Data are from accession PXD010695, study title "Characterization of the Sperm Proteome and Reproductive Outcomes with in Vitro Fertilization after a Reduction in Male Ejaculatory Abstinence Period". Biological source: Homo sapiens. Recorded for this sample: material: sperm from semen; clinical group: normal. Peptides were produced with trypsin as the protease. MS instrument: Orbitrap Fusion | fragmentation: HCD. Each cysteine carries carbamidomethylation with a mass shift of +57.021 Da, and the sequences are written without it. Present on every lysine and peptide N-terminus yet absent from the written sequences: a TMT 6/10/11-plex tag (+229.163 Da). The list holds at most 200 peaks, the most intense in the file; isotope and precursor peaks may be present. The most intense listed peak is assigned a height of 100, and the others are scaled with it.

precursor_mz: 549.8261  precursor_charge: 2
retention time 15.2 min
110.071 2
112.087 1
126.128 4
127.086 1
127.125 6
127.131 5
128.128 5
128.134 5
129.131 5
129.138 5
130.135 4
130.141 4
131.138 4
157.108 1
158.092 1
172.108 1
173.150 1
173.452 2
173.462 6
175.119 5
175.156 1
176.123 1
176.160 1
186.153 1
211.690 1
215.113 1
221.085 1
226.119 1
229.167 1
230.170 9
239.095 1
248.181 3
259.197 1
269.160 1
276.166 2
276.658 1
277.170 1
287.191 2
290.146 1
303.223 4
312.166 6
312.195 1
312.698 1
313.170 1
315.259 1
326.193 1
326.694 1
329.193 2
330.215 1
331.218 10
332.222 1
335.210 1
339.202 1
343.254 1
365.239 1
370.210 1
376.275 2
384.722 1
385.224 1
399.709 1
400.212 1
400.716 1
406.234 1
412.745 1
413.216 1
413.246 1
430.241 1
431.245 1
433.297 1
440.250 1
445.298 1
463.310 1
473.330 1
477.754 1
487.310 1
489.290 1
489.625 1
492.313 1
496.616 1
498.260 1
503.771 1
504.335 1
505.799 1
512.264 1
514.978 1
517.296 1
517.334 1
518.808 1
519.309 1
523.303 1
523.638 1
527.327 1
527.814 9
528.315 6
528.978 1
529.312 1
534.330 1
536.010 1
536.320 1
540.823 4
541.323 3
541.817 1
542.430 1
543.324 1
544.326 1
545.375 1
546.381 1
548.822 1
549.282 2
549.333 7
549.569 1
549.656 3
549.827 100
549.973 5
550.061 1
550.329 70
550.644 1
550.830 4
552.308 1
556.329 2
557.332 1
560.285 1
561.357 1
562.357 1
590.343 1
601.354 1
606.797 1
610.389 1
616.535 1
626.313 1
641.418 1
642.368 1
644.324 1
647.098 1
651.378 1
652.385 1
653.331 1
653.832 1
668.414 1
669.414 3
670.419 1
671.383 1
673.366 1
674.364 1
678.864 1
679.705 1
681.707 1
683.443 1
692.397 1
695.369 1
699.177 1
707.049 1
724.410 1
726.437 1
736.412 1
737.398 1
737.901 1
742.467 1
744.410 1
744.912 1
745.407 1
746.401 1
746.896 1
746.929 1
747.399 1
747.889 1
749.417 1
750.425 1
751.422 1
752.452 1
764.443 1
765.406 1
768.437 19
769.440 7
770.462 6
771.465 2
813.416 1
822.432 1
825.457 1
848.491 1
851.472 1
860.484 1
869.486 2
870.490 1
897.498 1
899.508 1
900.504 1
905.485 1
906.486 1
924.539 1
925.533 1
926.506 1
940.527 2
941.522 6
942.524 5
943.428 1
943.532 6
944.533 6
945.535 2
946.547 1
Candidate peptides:
1. TPQLTPGR | almost certain
Modified residues: only the fixed ones
Theoretical neutral mass: 1097.6396 Da
Precursor error: -1.8 ppm
Explained intensity: 67%
Bond coverage: 6 of 7
Residues whose order the peaks leave open: P6-G7
Peak labels:
| m/z | ion |
|---|---|
| 112.087 | Imm-R-NH3 |
| 126.128 | tag reporter |
| 127.125 | tag reporter |
| 127.131 | tag reporter |
| 128.128 | tag reporter |
| 128.134 | tag reporter |
| 129.131 | tag reporter |
| 129.138 | tag reporter |
| 130.135 | tag reporter |
| 130.141 | tag reporter |
| 131.138 | tag reporter |
| 157.108 | y(1)-H2O+ |
| 158.092 | y(1)-NH3+ |
| 175.119 | y(1)+ |
| 176.123 | y(1)+ isotope |
| 215.113 | y(2)-NH3+ |
| 230.170 | cleaved tag |
| 303.223 | a(1)+ |
| 312.166 | y(3)-NH3+ |
| 313.170 | y(3)-NH3+ isotope |
| 329.193 | y(3)+ |
| 331.218 | b(1)+ |
| 332.222 | b(1)+ isotope |
| 339.202 | int PQL |
| 384.722 | y(7)++ |
| 385.224 | y(7)++ isotope |
| 413.216 | y(4)-NH3+ |
| 430.241 | y(4)+ |
| 431.245 | y(4)+ isotope |
| 440.250 | int PQLT |
| 540.823 | prec-H2O++ |
| 541.323 | prec-H2O++ isotope |
| 543.324 | y(5)+ |
| 544.326 | y(5)+ isotope |
| 549.827 | prec++ |
| 550.329 | prec++ isotope |
| 550.830 | prec++ 2nd isotope |
| 556.329 | b(3)+ |
| 557.332 | b(3)+ isotope |
| 641.418 | a(4)+ |
| 669.414 | b(4)+ |
| 670.419 | b(4)+ isotope |
| 671.383 | y(6)+ |
| 742.467 | a(5)+ |
| 752.452 | b(5)-H2O+ |
| 768.437 | y(7)+ |
| 769.440 | y(7)+ isotope |
| 770.462 | b(5)+ |
| 771.465 | b(5)+ isotope |
| 924.539 | b(7)+ |